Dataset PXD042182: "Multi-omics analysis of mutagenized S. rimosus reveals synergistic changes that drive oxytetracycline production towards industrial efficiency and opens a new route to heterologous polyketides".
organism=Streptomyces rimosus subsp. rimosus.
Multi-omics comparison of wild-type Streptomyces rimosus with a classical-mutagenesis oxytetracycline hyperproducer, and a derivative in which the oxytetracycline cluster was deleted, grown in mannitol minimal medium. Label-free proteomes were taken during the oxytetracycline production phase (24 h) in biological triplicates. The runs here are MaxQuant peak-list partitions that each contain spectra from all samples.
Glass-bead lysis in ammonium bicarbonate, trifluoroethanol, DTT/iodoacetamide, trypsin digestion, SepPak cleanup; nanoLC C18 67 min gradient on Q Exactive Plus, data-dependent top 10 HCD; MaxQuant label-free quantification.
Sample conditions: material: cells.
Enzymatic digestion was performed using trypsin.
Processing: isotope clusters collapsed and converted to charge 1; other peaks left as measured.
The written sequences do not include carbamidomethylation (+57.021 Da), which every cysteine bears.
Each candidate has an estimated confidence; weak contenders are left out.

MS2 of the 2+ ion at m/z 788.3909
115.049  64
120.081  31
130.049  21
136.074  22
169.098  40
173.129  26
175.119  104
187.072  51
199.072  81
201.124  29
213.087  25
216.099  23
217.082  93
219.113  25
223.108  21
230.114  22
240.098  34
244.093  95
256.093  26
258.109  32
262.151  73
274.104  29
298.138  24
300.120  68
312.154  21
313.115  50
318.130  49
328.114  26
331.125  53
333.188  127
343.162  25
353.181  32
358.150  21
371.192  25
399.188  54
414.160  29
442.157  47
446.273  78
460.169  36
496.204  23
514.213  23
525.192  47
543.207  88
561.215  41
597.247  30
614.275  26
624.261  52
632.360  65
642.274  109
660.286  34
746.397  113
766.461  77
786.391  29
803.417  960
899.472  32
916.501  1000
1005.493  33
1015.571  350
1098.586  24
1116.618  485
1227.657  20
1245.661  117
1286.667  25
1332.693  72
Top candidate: GGESETVIGNWLASR
Probability correct: 99%
Alternatives: none
Modifications: none
Calculated monoisotopic mass: 1574.7689 Da
Cleavages seen: 12 of 14
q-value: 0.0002
Stretches of unproven order: N10-W11
Fragment assignments: 175.119 (y1), 262.151 (y2), 333.188 (y3), 446.273 (y4), 746.397 (y6), 803.417 (y7), 916.501 (y8), 1015.571 (y9), 1116.618 (y10), 1245.661 (y11), 1332.693 (y12), 115.049 (b2), 244.093 (b3), 331.125 (b4), 460.169 (b5), 561.215 (b6), 660.286 (b7), 786.391 (y7-17), 899.472 (y8-17), 1227.657 (y11-18), 313.115 (b4-18), 442.157 (b5-18), 543.207 (b6-18), 642.274 (b7-18), 216.099 (a3), 173.129 (internal TV-28), 187.072 (internal GE), 199.072 (internal ES-18), 201.124 (internal TV), 217.082 (internal ES), 256.093 (internal GES-18), 274.104 (internal GES), 300.120 (internal SET-18), 318.130 (internal SET), 358.150 (internal GNW)